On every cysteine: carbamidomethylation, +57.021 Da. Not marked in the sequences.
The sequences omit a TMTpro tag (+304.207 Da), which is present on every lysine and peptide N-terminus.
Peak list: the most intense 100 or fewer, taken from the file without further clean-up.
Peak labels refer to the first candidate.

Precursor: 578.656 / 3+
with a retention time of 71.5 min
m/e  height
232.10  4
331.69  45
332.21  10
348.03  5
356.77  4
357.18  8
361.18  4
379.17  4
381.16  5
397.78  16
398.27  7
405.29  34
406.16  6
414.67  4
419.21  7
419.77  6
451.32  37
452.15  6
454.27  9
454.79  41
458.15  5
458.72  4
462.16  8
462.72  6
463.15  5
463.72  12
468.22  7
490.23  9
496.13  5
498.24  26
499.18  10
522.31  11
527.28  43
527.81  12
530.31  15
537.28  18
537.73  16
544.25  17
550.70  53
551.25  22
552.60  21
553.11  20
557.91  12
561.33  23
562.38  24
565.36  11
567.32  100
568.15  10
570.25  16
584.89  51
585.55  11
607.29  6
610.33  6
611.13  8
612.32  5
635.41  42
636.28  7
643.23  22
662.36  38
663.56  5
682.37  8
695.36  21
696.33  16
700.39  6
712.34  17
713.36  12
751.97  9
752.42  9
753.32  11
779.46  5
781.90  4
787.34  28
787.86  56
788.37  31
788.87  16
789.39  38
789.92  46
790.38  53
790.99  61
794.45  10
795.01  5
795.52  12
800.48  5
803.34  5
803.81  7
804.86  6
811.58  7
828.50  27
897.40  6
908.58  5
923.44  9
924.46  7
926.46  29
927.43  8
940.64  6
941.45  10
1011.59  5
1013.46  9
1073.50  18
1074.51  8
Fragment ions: 232.10 (y2) | 357.18 (y6(2+)) | 361.18 (y3) | 419.21 (b1) | 498.24 (y4) | 499.18 (y4 iso1) | 562.38 (b7(2+)) | 565.36 (b2-NH3) | 695.36 (b3) | 712.34 (y6) | 751.97 (b10(2+)) | 794.45 (b4) | 811.58 (y7) | 923.44 (b5) | 940.64 (y8)
Possible sequences:
1. NYLVEVTLHEGR, probability 90%
Modified residues: only the fixed ones; Elemental formula: C71[13C]7H125N19[15N]2O23; Matched intensity: 10%; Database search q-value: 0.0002; Protein: Pseudouridine synthase (KY5_1668c, A0A291Q5A6); Protein positions: 319-330; Taxon: Streptomyces formicae; Order taken from the database: Y2-L3, G11-R12

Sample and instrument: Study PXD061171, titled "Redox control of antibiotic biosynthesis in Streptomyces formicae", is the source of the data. Sample organism: Streptomyces formicae. Conditions of this sample: material: whole-cell biomass; medium: SFM agar; time: 5 days growth. Digested with trypsin. Instrument: Orbitrap Eclipse, CID. Expect fragment mass errors of up to 0.5 m/z.